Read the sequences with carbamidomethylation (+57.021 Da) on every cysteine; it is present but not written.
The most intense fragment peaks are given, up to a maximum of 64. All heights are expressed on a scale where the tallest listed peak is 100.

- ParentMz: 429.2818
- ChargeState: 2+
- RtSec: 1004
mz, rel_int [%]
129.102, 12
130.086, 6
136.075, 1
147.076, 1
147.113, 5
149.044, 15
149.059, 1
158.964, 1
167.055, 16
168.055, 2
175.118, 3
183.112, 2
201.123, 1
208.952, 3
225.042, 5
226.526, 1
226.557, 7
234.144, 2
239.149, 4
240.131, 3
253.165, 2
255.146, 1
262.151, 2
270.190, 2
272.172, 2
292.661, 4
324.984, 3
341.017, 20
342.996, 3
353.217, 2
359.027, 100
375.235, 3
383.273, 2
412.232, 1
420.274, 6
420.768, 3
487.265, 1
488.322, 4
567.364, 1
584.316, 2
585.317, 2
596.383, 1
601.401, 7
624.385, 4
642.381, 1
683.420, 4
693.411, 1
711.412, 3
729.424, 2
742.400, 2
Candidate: QKIIISR (prob. 0.90)
PTMs: none | Order not fixed by the main ion series: Q1-K2
Explained peaks: y1 at 175.118 | b2-H2O at 239.149 | b2-NH3 at 240.131 | y2 at 262.151 | b3-NH3 at 353.217 | y3 at 375.235 | parent-H2O++ at 420.274 | parent-NH3++ at 420.768 | y4 at 488.322 | y5 at 601.401
Probable co-eluting peptide: IRLPSGSK, charge 2, m/z 429.26; its peaks: y1 at 147.113 | y2 at 234.144 | b2 at 270.190 | b3 at 383.273 | b5 at 567.364 | b6 at 624.385 | b7 at 711.412

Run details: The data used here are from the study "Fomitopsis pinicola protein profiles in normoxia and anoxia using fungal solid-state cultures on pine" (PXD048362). Derived from Fomitopsis pinicola. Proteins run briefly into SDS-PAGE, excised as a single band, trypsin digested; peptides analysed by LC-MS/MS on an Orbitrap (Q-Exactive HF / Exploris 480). The digest was prepared with trypsin. The data come from Orbitrap Exploris 480.